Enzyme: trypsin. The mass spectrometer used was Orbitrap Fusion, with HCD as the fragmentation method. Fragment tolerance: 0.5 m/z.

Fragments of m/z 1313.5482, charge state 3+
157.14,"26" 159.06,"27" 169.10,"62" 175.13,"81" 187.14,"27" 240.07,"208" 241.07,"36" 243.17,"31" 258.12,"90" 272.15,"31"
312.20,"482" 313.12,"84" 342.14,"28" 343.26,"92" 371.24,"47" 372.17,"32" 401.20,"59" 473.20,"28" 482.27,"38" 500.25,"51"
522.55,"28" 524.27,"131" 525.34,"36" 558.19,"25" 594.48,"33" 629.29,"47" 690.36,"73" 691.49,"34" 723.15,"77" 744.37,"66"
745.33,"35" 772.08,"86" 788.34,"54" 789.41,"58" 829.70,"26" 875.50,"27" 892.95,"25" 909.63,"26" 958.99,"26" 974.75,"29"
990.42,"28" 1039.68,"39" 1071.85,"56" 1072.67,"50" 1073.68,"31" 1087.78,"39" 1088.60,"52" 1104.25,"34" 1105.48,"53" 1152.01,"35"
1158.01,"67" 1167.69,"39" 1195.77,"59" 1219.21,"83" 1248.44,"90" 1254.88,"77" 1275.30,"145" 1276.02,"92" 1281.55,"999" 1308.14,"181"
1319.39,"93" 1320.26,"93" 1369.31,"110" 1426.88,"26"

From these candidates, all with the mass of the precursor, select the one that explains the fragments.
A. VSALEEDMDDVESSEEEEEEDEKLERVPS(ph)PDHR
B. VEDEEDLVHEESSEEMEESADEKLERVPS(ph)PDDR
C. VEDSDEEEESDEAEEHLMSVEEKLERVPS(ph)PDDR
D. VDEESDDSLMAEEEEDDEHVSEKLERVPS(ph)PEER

Which one? A, VSALEEDMDDVESSEEEEEEDEKLERVPS(ph)PDHR. Looking at matched b and y ions, we get 19 for A, 6 for B, 1 for C and 7 for D.

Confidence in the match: 98%
Ions assigned:
y(1) 175.13
y(2) 312.20
y(4) 524.27
y(6) 788.34
y(12)++ 772.08
y(18)++ 1152.01
b(2) 187.14
b(3) 258.12
b(4) 371.24
b(5) 500.25
b(6) 629.29
b(7) 744.37
b(8) 875.50
b(9) 990.42
b(10) 1105.48
y(6)-H3PO4 690.36
y(7)-H3PO4 789.41
y(8)-H3PO4++ 473.20
y(10)-H3PO4++ 594.48
y(12)-H3PO4++ 723.15
y(15)-H3PO4++ 909.63
y(19)-H3PO4++ 1167.69
y(31)-H3PO4+++ 1219.21
b(2)-H2O 169.10
b(3)-H2O 240.07
b(5)-H2O 482.27
a(2) 159.06
a(4) 343.26
y(22)-H3PO4++ or b(23)-NH3++ 1319.39
y(4) isotope 525.34
y(6)-H3PO4 isotope 691.49
b(7) isotope 745.33